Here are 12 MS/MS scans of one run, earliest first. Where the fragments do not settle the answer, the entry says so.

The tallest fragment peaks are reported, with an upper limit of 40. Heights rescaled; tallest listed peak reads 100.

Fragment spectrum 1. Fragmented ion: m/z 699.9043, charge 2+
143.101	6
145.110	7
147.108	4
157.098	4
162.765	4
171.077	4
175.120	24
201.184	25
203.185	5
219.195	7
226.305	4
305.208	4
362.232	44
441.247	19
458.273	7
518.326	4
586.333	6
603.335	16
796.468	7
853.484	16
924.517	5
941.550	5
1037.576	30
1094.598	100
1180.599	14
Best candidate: [iTRAQ8plex]-GPP[Oxidation]GLAGAP[Oxidation]GLR, 30%; or [iTRAQ8plex]-GP[Oxidation]PGLAGAP[Oxidation]GLR, 10%
The fragments leave the site open.
Explained peaks (top candidate): 175.120 (y1), 362.232 (b1), 441.247 (y4-NH3), 458.273 (y4), 586.333 (y6), 941.550 (b8), 1037.576 (y11)

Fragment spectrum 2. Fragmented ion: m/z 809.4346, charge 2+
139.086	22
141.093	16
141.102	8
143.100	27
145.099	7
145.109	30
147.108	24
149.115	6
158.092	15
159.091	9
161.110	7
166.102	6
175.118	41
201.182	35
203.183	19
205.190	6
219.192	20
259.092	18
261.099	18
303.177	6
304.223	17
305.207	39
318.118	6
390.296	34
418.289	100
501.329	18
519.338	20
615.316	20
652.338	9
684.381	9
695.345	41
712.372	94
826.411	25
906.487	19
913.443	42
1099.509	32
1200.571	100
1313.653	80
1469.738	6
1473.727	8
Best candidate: [iTRAQ8plex]-ITWSNPP[Oxidation]AQGAR, 65%
Explained peaks: 158.092 (y1-NH3), 159.091 (W immonium), 175.118 (y1), 303.177 (y3), 390.296 (a1), 418.289 (b1), 501.329 (b2-H2O), 519.338 (b2), 615.316 (y6), 695.345 (y7-NH3), 712.372 (y7), 826.411 (y8), 906.487 (b5), 913.443 (y9), 1099.509 (y10), 1200.571 (y11)

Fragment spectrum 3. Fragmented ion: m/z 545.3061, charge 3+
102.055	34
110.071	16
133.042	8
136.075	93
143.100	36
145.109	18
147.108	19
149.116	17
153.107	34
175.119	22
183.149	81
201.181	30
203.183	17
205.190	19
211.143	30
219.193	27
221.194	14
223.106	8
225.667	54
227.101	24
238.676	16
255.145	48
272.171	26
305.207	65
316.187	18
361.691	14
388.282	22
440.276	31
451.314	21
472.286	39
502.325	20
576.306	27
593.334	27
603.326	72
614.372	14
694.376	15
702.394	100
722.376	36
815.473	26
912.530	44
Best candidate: K[iTRAQ8plex]C[Carbamidomethyl]EPIVMTVPR, 80%; or [iTRAQ8plex]-KC[Carbamidomethyl]EPIVMTVPR, 20%
The fragments leave the site open.
Explained peaks (top candidate): 102.055 (E immonium), 133.042 (C(cam) immonium), 175.119 (y1), 255.145 (y2-NH3), 272.171 (y2), 361.691 (b3++), 472.286 (y4), 576.306 (b2-NH3), 593.334 (b2), 603.326 (y5), 694.376 (a3), 702.394 (y6), 722.376 (b3), 815.473 (y7), 912.530 (y8)

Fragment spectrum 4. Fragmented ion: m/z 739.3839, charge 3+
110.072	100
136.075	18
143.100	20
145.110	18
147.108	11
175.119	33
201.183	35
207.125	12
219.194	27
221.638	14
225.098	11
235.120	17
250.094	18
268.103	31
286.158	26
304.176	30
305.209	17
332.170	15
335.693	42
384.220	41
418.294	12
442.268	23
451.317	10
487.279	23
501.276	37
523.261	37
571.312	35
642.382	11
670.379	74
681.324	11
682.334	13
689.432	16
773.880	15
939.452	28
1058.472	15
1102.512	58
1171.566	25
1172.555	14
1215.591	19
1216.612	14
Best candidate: [iTRAQ8plex]-HEVPPHVYAVTEGAYRS, 65%
Explained peaks: 110.072 (H immonium), 136.075 (Y immonium), 207.125 (PH-CO internal), 221.638 (b1++), 235.120 (PH internal), 286.158 (b2++), 305.209 (tag ion), 332.170 (PPH internal), 335.693 (b3++), 384.220 (b4++), 442.268 (b1), 501.276 (b6++), 571.312 (b2), 642.382 (a3), 670.379 (b3), 773.880 (y14++), 1215.591 (y11)

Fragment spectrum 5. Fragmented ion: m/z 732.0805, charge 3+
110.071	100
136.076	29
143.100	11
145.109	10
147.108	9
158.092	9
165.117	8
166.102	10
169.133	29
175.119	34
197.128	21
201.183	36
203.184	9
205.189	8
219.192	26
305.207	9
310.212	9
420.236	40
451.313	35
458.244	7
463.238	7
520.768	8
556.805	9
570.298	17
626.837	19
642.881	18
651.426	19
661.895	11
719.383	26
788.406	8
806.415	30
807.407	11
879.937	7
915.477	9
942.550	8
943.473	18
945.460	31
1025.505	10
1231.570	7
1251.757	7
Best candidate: unidentified

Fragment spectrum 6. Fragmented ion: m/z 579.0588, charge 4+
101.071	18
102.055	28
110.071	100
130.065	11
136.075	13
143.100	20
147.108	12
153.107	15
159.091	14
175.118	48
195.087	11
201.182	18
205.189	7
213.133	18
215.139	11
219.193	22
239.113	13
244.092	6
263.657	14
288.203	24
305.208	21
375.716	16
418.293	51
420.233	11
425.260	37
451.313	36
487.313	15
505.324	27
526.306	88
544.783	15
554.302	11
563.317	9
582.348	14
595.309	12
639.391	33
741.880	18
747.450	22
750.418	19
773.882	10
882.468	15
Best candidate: no confident match

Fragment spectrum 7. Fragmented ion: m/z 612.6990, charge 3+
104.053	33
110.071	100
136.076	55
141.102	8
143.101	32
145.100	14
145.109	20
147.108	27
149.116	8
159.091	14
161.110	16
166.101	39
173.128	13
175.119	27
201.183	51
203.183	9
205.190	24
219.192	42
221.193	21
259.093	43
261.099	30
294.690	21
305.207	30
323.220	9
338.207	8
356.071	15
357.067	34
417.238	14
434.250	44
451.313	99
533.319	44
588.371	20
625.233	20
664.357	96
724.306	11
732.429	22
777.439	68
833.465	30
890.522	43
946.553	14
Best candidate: unassigned

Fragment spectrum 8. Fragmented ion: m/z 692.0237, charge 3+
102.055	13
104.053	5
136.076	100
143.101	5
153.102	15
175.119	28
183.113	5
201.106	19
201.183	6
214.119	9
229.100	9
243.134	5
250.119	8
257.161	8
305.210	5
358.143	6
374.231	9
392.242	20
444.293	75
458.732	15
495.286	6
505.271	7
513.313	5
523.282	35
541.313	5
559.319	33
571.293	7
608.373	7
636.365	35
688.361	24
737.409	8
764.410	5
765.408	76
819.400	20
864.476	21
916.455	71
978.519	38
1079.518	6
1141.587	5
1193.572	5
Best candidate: [iTRAQ8plex]-SMLEVNYPM[Oxidation]EN[Deamidated]GIVR selected as M+1, 90%
Matched intensity: 72%
Explained peaks: 102.055 (E immonium), 104.053 (M immonium), 136.076 (Y immonium), 175.119 (y1), 214.119 (VN internal), 243.134 (LE internal), 257.161 (y2-NH3), 305.210 (tag ion), 392.242 (b1), 444.293 (y4), 495.286 (a2), 505.271 (b2-H2O), 523.282 (b2), 559.319 (y5), 608.373 (a3), 636.365 (b3), 688.361 (y6), 737.409 (a4), 765.408 (b4), 864.476 (b5), 978.519 (b6), 1141.587 (b7)

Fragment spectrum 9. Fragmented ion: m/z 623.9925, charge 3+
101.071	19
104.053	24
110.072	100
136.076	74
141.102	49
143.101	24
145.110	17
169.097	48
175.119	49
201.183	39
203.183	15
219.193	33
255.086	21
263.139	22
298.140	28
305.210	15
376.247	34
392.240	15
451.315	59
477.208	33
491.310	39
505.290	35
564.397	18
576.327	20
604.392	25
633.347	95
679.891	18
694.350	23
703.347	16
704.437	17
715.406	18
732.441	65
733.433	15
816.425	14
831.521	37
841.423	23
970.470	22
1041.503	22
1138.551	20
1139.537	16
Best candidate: [iTRAQ8plex]-AEAGVPAEFSIW[Dioxidation]TR, 85%
Matched intensity: 33%
Explained peaks: 175.119 (y1), 298.140 (PAE internal), 305.210 (tag ion), 376.247 (b1), 477.208 (y3-NH3), 505.290 (b2), 576.327 (b3), 633.347 (b4), 694.350 (y5), 841.423 (y6), 970.470 (y7), 1041.503 (y8), 1138.551 (y9)

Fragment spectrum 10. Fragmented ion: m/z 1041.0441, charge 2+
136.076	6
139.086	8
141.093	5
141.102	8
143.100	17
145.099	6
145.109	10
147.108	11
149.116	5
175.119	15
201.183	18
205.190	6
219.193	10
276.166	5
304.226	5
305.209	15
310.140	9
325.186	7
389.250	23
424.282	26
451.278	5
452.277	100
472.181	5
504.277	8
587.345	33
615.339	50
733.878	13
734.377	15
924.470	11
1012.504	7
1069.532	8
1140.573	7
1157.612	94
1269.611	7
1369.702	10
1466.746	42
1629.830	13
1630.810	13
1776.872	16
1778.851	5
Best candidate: [iTRAQ8plex]-FYPPDPAQLTE[Methyl]DITR, 50%
Explained peaks: 136.076 (Y immonium), 175.119 (y1), 276.166 (y2), 305.209 (tag ion), 310.140 (PPD internal), 389.250 (y3), 424.282 (a1), 452.277 (b1), 504.277 (y4), 587.345 (a2), 615.339 (b2), 733.878 (y13++), 734.377 (y13++ M+1), 924.470 (b5), 1157.612 (y10), 1369.702 (y12), 1466.746 (y13)

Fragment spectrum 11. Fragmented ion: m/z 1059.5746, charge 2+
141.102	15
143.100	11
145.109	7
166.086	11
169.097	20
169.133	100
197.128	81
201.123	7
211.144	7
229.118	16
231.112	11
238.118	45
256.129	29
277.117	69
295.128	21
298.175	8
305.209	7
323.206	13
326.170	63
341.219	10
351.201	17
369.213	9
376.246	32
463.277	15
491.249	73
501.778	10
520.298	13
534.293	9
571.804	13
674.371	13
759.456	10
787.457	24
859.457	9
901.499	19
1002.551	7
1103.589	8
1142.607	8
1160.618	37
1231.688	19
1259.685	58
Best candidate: [iTRAQ8plex]-ASGPGLNTTGVPASLPVEF, 99%
Matched intensity: 88%
Termini: one end was not made by the enzyme
Explained peaks: 141.102 (PA-CO internal), 166.086 (y1), 169.097 (PA internal), 169.133 (VP-CO internal), 197.128 (VP internal), 201.123 (SL internal), 211.144 (LP internal), 229.118 (VE internal), 238.118 (PAS-H2O internal), 256.129 (PAS internal), 277.117 (y2-H2O), 295.128 (y2), 298.175 (SLP internal), 305.209 (tag ion), 326.170 (PVE internal), 369.213 (PASL internal), 376.246 (b1), 463.277 (b2), 491.249 (y4), 520.298 (b3), 674.371 (b5), 787.457 (b6), 859.457 (y8), 901.499 (b7), 1002.551 (b8), 1103.589 (b9), 1142.607 (b10-H2O), 1160.618 (b10), 1231.688 (a11), 1259.685 (b11)

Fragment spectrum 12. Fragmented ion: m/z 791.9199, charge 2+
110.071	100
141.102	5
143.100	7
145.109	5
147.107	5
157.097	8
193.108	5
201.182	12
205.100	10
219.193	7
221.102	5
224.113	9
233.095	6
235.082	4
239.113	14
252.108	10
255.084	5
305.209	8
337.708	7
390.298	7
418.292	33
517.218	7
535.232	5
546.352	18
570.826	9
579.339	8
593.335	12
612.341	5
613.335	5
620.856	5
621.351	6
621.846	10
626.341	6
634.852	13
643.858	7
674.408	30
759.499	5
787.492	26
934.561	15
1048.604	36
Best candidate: [iTRAQ8plex]-LQQLFNHTMF, 99%
Matched intensity: 75%
Termini: one end was not made by the enzyme
Explained peaks: 110.071 (H immonium), 205.100 (TM-CO internal), 221.102 (HT-H2O internal), 224.113 (NH-CO internal), 233.095 (TM internal), 239.113 (HT internal), 252.108 (NH internal), 305.209 (tag ion), 390.298 (a1), 418.292 (b1), 517.218 (y4-H2O), 535.232 (y4), 546.352 (b2), 593.335 (b7++), 634.852 (b8-H2O++), 643.858 (b8++), 674.408 (b3), 759.499 (a4), 787.492 (b4), 934.561 (b5), 1048.604 (b6)

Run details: Cleaved with trypsin. Acquisition was done on Q Exactive.